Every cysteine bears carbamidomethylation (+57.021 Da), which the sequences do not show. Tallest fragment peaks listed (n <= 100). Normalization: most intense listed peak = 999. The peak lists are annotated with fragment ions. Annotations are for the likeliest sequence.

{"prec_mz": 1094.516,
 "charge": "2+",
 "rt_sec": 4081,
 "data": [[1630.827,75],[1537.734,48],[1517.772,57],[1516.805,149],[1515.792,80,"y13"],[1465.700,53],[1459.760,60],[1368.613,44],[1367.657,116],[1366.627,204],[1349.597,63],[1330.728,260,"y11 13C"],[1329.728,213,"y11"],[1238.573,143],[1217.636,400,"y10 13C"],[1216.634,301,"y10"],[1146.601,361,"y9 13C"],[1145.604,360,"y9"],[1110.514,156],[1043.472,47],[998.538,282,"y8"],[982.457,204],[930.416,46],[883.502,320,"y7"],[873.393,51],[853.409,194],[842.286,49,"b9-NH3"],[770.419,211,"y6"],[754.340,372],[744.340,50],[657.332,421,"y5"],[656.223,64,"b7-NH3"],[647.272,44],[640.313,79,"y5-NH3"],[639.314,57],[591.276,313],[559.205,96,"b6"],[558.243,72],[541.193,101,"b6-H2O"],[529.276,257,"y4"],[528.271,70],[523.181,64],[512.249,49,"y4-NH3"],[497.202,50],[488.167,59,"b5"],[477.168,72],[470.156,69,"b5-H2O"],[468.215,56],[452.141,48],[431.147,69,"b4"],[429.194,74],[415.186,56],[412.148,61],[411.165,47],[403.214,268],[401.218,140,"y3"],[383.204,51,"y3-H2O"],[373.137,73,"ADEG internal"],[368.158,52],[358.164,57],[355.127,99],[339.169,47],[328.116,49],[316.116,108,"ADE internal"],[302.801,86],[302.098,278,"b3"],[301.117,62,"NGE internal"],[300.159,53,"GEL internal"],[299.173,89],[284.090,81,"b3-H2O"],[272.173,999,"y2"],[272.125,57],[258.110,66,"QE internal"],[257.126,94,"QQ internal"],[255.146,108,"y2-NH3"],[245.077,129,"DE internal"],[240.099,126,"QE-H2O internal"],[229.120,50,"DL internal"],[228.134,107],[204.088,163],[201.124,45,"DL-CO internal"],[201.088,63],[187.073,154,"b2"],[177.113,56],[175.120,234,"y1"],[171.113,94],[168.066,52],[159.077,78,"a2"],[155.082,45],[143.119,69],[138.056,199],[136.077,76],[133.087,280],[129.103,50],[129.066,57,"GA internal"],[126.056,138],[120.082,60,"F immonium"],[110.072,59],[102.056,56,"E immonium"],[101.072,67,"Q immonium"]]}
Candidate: DADEGANGELAFDLLQQEPR
Probability correct: 99%
Formula: C92H142N26O36; Theoretical neutral mass: 2187.0080 Da; Explained intensity: 57%; Bond coverage: 17 of 19; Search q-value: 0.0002; Observed mass: 2187.017 Da; Stretches of unproven order: D1-A2, G8-E9

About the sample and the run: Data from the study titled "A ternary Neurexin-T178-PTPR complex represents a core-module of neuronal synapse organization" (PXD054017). Species listed for the study: Mus musculus and Rattus norvegicus. Peptides were produced with trypsin as the protease. Fragmented using HCD.